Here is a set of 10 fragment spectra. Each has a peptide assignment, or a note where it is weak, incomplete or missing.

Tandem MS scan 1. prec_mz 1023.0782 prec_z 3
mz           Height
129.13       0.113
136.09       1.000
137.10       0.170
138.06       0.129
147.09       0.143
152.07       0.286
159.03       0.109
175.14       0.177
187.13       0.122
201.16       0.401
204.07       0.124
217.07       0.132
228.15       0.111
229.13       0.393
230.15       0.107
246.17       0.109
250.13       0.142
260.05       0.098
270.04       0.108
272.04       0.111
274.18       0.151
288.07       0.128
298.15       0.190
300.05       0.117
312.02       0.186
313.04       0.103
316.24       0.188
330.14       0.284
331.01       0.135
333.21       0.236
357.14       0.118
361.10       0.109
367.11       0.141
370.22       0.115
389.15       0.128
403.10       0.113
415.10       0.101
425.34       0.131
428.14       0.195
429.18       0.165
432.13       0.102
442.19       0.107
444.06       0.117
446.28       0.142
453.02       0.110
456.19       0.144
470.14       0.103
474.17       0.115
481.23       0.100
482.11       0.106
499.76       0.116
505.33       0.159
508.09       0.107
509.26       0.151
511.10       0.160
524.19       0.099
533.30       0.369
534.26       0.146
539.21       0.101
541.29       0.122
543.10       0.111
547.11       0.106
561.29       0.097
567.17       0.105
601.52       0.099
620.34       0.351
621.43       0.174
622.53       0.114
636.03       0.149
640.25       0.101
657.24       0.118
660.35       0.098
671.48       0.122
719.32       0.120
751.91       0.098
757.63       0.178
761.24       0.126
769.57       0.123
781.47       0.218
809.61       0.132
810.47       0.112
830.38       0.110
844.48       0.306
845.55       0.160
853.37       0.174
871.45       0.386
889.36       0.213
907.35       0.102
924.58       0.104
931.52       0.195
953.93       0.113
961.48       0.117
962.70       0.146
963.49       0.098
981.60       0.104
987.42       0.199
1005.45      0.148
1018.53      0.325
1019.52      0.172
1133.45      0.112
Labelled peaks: no ion series assigned
Best match: no peptide assigned
Observed mass: 3066.213 Da

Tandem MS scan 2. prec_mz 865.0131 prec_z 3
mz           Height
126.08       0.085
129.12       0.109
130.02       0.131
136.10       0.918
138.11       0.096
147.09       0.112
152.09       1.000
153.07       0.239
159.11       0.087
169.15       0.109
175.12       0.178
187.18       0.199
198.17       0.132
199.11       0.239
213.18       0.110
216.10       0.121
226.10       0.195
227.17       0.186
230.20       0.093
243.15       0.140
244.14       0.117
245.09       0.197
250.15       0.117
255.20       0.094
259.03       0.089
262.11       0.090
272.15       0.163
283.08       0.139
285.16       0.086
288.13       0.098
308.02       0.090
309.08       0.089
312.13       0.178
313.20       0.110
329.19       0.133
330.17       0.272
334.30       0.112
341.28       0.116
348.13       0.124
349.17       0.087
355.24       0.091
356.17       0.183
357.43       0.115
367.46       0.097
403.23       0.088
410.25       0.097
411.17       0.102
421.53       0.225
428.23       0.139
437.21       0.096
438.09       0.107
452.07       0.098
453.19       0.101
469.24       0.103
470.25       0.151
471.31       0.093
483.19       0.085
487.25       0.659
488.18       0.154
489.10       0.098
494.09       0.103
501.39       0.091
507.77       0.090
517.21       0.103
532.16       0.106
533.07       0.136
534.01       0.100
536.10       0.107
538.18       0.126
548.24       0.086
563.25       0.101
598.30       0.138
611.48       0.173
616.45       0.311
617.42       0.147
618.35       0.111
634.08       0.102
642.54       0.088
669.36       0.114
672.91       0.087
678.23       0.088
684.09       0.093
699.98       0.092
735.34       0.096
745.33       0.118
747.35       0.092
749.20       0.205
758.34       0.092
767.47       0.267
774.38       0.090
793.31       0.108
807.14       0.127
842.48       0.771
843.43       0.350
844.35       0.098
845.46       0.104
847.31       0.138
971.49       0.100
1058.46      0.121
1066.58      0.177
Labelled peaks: 175.12 is y1 +R, 262.11 is y2 +S, 616.45 is y5 +EPQ, 745.33 is y6 +E, 842.48 is y7 +P, 971.49 is y8 +E, 1058.46 is y9 +S, 216.10 is b3 +GGT, 329.19 is b4 +I, 245.09 is y2-NH3, 598.30 is y5-H2O, 469.24 is b6-H2O or y4-H2O, 487.25 is y4 or b6, 617.42 is y5+i, 843.43 is y7+i
Best match: GGTISAFDGGSDSSS(+79.97)ESEPEEPQSR
How sure: 0.25
Not ruled out: GGTISAFDGGSDSS(+79.97)SESEPEEPQSR, 0.20; GGTISAFDGGSDS(+79.97)SSESEPEEPQSR, 0.20; GGTISAFDGGS(+79.97)DSSSESEPEEPQSR, 0.20
Organism: Mus musculus
Observed mass: 2592.017 Da

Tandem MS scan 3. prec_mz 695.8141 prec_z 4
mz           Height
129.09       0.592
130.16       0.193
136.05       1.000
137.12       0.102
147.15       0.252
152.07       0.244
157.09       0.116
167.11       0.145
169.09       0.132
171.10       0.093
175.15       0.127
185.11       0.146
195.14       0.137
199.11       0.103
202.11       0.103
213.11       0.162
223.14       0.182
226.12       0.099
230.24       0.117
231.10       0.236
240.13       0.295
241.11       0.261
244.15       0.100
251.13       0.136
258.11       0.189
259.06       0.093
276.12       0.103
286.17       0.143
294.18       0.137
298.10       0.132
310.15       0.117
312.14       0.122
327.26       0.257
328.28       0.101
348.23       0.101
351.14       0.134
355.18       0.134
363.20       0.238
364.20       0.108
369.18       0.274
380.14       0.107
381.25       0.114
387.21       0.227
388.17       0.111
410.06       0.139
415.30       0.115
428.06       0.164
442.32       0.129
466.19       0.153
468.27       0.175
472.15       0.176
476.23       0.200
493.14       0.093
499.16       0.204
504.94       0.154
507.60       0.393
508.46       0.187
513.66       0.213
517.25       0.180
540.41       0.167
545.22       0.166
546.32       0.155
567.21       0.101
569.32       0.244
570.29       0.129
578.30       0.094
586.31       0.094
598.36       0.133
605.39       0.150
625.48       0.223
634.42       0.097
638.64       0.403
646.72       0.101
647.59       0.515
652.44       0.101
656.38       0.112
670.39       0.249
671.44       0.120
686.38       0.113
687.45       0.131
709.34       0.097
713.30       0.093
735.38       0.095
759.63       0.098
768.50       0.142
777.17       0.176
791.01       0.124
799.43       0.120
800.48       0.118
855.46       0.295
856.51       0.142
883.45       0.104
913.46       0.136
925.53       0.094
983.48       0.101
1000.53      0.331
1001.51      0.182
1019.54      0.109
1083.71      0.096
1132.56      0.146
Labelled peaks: 147.15 is y1 +K, 294.18 is y2 +F, 381.25 is y3 +S, 468.27 is y4 +S, 569.32 is y5 +T, 670.39 is y6 +T, 799.43 is y7 +E, 913.46 is y8 +N, 1000.53 is y9 +S, 258.11 is b2 +EK, 387.21 is b3 +E, 709.34 is b12²⁺, 129.09 is y1-H2O, 363.20 is y3-H2O, 240.13 is b2-H2O, 369.18 is b3-H2O, 1001.51 is y9+i
Best match: EKEPTKPLES(+79.97)PTS(+79.97)PVSNETTSSFK
How sure: 0.70
Not ruled out: EKEPTKPLESPT(+79.97)S(+79.97)PVSNETTSSFK, 0.20
Organism: Mus musculus
Observed mass: 2779.227 Da

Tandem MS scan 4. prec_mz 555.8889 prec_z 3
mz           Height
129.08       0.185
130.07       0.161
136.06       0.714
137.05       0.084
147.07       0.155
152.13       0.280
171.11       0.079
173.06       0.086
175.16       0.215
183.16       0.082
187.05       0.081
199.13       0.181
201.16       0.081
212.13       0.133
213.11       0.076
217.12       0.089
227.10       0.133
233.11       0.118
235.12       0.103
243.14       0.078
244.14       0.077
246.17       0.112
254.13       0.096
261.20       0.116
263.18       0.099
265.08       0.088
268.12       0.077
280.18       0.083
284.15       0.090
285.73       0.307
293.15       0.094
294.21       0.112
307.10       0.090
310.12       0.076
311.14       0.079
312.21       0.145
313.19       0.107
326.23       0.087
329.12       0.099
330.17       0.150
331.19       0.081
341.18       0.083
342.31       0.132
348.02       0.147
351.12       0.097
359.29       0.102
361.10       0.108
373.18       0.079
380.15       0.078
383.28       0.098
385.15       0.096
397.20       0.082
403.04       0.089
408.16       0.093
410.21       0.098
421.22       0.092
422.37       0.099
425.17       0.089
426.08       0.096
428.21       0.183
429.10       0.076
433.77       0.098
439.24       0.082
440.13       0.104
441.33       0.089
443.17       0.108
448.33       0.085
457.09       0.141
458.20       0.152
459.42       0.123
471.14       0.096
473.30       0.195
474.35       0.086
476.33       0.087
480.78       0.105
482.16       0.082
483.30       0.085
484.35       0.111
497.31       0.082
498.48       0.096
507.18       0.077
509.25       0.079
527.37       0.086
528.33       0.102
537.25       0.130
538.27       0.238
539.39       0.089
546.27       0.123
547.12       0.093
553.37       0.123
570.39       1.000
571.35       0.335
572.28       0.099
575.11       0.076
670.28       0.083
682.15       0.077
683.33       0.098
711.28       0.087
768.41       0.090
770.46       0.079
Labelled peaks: 175.16 is y1 +R, 246.17 is y2 +A, 359.29 is y3 +L, 473.30 is y4 +N, 570.39 is y5 +P, 285.73 is y5²⁺, 683.33 is y6 +L, 770.46 is y7 +S, 351.12 is b3-H3PO4, 408.16 is b4-H3PO4, 575.11 is b5-H2O, 571.35 is y5+i
Best match: NS(+79.97)S(+79.97)GSSESSLPNLAR
How sure: 0.60
Not ruled out: NS(+79.97)SGSS(+79.97)ESSLPNLAR, 0.15; NS(+79.97)SGS(+79.97)SESSLPNLAR, 0.10; NS(+79.97)SGSSES(+79.97)SLPNLAR, 0.05
Organism: Mus musculus
Observed mass: 1664.645 Da

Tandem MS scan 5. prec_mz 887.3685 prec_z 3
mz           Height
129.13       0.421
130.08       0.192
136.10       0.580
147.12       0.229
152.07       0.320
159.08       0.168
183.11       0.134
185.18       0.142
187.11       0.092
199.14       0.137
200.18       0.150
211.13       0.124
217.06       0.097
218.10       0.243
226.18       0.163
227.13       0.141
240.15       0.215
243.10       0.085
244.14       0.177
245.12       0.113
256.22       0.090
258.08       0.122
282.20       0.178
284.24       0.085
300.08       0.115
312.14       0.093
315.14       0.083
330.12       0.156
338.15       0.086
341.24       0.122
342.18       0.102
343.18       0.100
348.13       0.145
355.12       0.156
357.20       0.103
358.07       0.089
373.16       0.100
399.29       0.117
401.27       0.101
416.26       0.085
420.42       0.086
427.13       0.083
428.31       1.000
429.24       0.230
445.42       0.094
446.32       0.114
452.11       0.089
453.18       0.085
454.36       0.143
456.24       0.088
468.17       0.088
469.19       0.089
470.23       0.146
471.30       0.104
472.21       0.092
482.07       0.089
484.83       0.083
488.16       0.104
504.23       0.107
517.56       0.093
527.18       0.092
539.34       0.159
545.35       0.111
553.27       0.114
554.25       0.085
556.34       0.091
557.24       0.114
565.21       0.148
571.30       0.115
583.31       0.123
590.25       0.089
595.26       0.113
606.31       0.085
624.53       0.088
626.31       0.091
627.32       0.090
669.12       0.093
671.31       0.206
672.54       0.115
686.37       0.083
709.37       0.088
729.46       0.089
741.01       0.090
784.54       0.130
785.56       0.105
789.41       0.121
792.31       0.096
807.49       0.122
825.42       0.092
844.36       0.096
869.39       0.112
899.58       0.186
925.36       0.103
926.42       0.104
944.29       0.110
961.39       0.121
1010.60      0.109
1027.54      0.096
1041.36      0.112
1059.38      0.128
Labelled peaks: 147.12 is y1 +K, 218.10 is y2 +A, 428.31 is y4 +PL, 557.24 is y5 +E, 671.31 is y6 +N, 784.54 is y7 +L, 899.58 is y8 +D, 1027.54 is y9 +Q, 258.08 is b2 +EK, 944.29 is b8, 1059.38 is b9 +D, 129.13 is y1-H2O, 240.15 is b2-H2O, 961.39 is b9-H3PO4, 1041.36 is b9-H2O, 429.24 is y4+i
Best match: EKS(+79.97)SDDTTDAQMDEQDLNEPLAK
How sure: 0.55
Not ruled out: EKSS(+79.97)DDTTDAQMDEQDLNEPLAK, 0.35; EKSSDDT(+79.97)TDAQMDEQDLNEPLAK, 0.05
Organism: Mus musculus
Observed mass: 2659.084 Da

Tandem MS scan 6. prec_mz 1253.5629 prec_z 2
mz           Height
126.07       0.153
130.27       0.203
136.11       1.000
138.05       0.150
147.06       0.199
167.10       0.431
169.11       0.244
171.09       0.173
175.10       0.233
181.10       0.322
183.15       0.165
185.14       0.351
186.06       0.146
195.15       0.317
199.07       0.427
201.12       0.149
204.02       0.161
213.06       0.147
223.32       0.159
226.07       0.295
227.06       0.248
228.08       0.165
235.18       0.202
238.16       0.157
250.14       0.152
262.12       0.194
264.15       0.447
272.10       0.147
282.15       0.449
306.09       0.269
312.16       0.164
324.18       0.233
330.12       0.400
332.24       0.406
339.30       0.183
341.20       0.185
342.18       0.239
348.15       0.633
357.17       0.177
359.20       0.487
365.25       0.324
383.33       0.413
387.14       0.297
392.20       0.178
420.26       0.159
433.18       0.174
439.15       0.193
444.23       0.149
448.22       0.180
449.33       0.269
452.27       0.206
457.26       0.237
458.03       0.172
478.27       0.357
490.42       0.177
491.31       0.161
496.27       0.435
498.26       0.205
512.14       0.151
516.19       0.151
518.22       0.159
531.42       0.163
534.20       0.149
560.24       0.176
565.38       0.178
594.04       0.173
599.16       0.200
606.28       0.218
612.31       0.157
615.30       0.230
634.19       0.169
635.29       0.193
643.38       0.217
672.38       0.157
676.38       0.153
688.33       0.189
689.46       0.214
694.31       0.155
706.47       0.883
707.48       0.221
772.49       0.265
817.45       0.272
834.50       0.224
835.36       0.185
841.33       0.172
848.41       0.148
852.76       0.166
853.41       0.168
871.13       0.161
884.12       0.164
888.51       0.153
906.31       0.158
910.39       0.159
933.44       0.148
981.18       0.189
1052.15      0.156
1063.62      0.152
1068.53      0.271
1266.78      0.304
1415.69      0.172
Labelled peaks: 147.06 is y1 +K, 262.12 is y2 +D, 359.20 is y3 +P, 496.27 is y4 +H, 706.47 is y6 +PL, 834.50 is y7 +Q, 933.44 is y8 +V, 1266.78 is y11 +GFE, 235.18 is b2 +YA, 332.24 is b3 +P, 433.18 is b4 +T, 534.20 is b5 +T, 635.29 is b6 +T, 341.20 is y3-H2O, 478.27 is y4-H2O, 689.46 is y6-NH3, 817.45 is y7-NH3, 707.48 is y6+i
Best match: YAPTTTPS(+79.97)PEDGFEVQPLHPDK
How sure: 0.90
Not ruled out: YAPTTT(+79.97)PSPEDGFEVQPLHPDK, 0.05
Formula: C109H161N26O40P
Organism: Mus musculus
Observed mass: 2505.111 Da

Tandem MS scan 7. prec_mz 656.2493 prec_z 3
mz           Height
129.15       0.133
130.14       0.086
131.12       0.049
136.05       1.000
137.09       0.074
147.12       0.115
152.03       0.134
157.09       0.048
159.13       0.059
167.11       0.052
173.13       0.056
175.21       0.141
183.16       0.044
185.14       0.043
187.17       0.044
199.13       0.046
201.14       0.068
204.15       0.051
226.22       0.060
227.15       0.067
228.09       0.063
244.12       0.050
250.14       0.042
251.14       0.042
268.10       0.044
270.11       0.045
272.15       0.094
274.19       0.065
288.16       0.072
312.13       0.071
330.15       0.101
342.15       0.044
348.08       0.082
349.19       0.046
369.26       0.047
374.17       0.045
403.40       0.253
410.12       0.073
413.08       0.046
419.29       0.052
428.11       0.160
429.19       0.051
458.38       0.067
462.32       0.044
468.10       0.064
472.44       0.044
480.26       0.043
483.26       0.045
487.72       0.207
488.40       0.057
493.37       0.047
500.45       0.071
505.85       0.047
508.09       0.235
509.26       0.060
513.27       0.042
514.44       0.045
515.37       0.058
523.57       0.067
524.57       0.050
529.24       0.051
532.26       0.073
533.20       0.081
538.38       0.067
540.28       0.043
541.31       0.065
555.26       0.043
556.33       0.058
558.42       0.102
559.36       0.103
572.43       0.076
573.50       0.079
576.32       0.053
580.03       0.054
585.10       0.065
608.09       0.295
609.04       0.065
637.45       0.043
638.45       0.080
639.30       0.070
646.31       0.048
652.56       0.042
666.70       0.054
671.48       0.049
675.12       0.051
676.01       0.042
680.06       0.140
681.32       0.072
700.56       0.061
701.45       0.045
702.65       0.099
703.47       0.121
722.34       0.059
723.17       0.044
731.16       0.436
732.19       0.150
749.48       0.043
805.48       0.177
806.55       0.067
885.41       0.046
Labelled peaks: 175.21 is y1 +R, 288.16 is y2 +L, 515.37 is y5 +GGL, 572.43 is y6 +G, 159.13 is b2 +SA
Best match: SASET(+79.97)S(+79.97)T(+79.97)PEHQGGGLLR
How sure: 0.30
Not ruled out: SAS(+79.97)ETS(+79.97)T(+79.97)PEHQGGGLLR, 0.25; SAS(+79.97)ET(+79.97)ST(+79.97)PEHQGGGLLR, 0.20; S(+79.97)AS(+79.97)ETST(+79.97)PEHQGGGLLR, 0.05
Organism: Mus musculus
Observed mass: 1965.726 Da

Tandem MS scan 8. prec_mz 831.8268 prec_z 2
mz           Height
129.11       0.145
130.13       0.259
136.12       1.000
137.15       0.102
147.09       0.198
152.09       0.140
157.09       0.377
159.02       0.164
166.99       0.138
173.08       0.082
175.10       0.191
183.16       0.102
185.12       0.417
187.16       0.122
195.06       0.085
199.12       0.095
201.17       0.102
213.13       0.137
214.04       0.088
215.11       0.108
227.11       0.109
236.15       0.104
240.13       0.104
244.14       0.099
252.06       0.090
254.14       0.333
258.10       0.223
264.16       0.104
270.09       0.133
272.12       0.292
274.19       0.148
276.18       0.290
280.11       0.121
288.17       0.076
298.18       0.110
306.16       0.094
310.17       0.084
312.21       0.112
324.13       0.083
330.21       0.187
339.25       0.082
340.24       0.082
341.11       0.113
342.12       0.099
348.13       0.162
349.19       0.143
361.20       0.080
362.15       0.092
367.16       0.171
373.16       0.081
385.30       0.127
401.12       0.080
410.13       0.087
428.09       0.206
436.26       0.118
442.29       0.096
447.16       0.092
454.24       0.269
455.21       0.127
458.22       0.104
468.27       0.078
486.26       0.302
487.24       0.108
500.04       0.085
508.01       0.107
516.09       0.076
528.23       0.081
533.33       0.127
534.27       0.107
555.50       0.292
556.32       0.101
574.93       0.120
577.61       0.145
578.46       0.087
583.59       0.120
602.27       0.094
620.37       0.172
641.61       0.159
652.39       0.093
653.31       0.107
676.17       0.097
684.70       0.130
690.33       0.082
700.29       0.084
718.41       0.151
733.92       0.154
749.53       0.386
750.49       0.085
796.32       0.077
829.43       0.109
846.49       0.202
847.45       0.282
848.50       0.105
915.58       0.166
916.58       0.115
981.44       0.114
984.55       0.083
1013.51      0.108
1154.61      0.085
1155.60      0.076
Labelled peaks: 147.09 is y1 +K, 276.18 is y2 +E, 486.26 is y4 +PI, 653.31 is y5 +S(+79.97), 847.45 is y7 +PP, 185.12 is b2 +SP, 272.12 is b3 +S, 385.30 is b4 +L, 129.11 is y1-H2O, 130.13 is y1-NH3, 468.27 is y4-H2O, 652.39 is y6-H3PO4, 749.53 is y7-H3PO4, 829.43 is y7-H2O, 1013.51 is y9-H3PO4, 166.99 is b2-H2O, 254.14 is b3-H2O, 367.16 is b4-H2O, 454.24 is b5-H3PO4, 157.09 is a2, 244.14 is a3, 487.24 is y4+i, 848.50 is y7+i
Best match: SPSLS(+79.97)PS(+79.97)PPS(+79.97)PIEK
How sure: 0.95
Not ruled out: nothing close
Formula: C63H106N15O31P3
Organism: Mus musculus
Observed mass: 1661.639 Da

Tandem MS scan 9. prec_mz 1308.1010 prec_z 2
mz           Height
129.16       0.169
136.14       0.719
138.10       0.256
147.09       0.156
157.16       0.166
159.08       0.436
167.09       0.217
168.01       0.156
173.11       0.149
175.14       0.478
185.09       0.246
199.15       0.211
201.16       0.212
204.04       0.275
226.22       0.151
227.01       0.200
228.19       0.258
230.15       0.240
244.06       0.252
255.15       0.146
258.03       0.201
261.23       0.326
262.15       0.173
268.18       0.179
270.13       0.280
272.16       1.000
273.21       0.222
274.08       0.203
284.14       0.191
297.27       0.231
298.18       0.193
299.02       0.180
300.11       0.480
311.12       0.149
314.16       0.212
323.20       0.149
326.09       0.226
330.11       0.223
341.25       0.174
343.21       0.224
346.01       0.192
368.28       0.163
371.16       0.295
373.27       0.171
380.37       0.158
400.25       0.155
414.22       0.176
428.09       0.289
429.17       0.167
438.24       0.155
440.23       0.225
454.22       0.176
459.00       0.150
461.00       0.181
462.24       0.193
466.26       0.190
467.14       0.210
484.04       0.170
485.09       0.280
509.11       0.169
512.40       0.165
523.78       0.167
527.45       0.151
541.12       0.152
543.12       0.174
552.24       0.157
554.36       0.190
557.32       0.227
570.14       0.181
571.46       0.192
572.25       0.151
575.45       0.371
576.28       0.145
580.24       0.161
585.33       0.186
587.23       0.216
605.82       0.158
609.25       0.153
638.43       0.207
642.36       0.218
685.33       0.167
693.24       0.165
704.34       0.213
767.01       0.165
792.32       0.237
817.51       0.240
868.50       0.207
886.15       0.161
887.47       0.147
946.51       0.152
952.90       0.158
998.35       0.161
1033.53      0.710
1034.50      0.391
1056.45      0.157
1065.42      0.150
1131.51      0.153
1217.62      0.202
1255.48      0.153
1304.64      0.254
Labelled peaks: 175.14 is y1 +R, 462.24 is y4 +STV, 575.45 is y5 +L, 704.34 is y6 +E, 817.51 is y7 +L, 946.51 is y8 +E, 1033.53 is y9 +S, 300.11 is b2 +WI, 587.23 is b5 +LSS, 157.16 is y1-H2O, 557.32 is y5-H2O, 1217.62 is y11-H3PO4, 1304.64 is y12-H3PO4, 272.16 is a2, 576.28 is y5+i, 1034.50 is y9+i
Best match: WILSSAAPQGSDSS(+79.97)DSELELSTVR
How sure: 0.45
Not ruled out: WILSSAAPQGSDS(+79.97)SDSELELSTVR, 0.40; WILSSAAPQGS(+79.97)DSSDSELELSTVR, 0.10
Organism: Mus musculus
Observed mass: 2614.187 Da

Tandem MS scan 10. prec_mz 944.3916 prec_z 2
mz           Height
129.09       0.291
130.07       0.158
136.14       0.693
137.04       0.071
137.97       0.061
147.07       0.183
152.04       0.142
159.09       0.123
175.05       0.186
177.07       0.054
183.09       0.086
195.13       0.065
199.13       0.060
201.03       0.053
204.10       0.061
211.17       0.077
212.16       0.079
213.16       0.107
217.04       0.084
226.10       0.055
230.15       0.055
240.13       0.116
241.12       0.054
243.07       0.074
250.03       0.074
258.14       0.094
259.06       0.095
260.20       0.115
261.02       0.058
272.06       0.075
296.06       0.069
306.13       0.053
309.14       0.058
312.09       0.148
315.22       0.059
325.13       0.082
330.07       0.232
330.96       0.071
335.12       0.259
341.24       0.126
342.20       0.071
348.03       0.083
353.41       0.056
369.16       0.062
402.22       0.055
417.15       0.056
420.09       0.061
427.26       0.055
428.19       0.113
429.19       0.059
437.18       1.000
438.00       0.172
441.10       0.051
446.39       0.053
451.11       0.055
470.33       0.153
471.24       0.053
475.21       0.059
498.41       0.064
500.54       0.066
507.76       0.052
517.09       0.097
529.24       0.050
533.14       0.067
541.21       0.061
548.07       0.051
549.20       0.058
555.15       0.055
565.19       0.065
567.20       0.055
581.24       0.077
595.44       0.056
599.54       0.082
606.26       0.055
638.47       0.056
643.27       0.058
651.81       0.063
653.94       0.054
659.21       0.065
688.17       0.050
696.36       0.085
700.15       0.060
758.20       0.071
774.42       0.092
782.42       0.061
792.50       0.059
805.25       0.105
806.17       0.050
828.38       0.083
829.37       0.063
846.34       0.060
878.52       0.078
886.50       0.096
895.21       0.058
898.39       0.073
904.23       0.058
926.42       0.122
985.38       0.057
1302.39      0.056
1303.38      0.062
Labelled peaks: 147.07 is y1 +K, 260.20 is y2 +I, 470.33 is y4 +PL, 258.14 is b2 +KE, 805.25 is b7, 129.09 is y1-H2O, 696.36 is y6-H2O, 898.39 is y8-H3PO4, 985.38 is y9-H3PO4, 240.13 is b2-H2O, 230.15 is a2, 599.54 is y5 or y10²⁺, 471.24 is y4+i, 806.17 is b7+i
Best match: KESESEDSS(+79.97)DDEPLIK
How sure: 0.60
Not ruled out: KESESEDS(+79.97)SDDEPLIK, 0.30
Organism: Mus musculus
Observed mass: 1886.769 Da

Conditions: The sample originates from Mus musculus. Acquired on Orbitrap Fusion Lumos. Fragments were measured at unit resolution, so match them within 0.5 m/z.